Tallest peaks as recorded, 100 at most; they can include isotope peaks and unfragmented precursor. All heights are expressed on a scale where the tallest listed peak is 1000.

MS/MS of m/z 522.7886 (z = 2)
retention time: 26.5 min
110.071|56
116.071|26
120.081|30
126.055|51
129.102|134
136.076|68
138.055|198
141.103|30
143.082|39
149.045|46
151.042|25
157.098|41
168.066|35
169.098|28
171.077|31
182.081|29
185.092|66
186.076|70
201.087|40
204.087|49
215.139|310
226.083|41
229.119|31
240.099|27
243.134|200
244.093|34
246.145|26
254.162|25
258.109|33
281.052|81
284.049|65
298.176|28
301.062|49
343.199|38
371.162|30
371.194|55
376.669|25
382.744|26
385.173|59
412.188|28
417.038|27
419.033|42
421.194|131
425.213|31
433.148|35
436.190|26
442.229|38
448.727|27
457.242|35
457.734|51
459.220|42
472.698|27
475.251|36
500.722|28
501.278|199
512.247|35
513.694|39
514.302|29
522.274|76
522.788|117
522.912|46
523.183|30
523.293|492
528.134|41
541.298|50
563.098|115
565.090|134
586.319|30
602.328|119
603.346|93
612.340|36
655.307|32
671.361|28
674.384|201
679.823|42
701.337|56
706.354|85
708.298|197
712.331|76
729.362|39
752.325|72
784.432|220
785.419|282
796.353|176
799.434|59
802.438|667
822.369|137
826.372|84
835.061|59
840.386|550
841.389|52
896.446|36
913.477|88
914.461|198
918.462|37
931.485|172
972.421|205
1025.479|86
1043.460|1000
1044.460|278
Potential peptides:
1. IEQAKTQNI | 99%
Matched intensity: 31%
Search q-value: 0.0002
Protein: Ribonuclease H1 (RNASEH1, O60930)
Location: 194-202
Observed mass: 1043.563 Da
Stretches of unproven order: T6-Q7
What each peak is: [(246.145, "y2"), (475.251, "y4"), (603.346, "y5"), (674.384, "y6"), (802.438, "y7"), (931.485, "y8"), (243.134, "b2"), (371.194, "b3"), (442.229, "b4"), (799.434, "b7"), (913.477, "b8"), (457.242, "b8^2+"), (229.119, "y2-NH3"), (586.319, "y5-NH3"), (784.432, "y7-H2O"), (785.419, "y7-NH3"), (914.461, "y8-NH3"), (457.734, "y8-NH3^2+"), (896.446, "b8-NH3"), (448.727, "b8-NH3^2+"), (215.139, "a2"), (343.199, "a3"), (522.788, "precursor^2+")]

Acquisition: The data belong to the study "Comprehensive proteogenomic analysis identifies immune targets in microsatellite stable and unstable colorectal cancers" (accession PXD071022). The material is from Homo sapiens. Experimental condition: material: primary tumor tissue (large intestine); clinical group: mucinous adenocarcinoma; extract: HLA class I peptides (W6/32 immunoprecipitation). The experiment did not involve protease digestion of the sample. The peptides were measured on Orbitrap Ascend.